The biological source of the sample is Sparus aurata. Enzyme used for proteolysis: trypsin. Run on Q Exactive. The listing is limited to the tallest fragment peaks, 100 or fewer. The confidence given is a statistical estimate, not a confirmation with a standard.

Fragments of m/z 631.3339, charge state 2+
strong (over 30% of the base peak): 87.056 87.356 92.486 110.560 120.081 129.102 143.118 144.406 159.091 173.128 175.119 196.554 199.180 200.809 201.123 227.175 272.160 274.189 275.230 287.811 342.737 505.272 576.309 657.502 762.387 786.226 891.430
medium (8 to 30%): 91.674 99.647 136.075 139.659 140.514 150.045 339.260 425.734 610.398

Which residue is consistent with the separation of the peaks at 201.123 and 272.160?
The separation is 71.037, consistent with alanine (A) at residue mass 71.037.

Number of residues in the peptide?
It contains 12 residues.

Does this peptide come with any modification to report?
No, there is none to report.

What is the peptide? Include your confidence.
SLAVEWASSGVR
Confidence: 0.90

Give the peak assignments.
ion	m/z
W immonium	159.091
a2	173.128
y1	175.119
b2	201.123
b3	272.160
y2	274.189
y5	505.272
y6	576.309
y7	762.387
y8	891.430

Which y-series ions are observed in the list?
y1, y2, y5, y6, y7 and y8.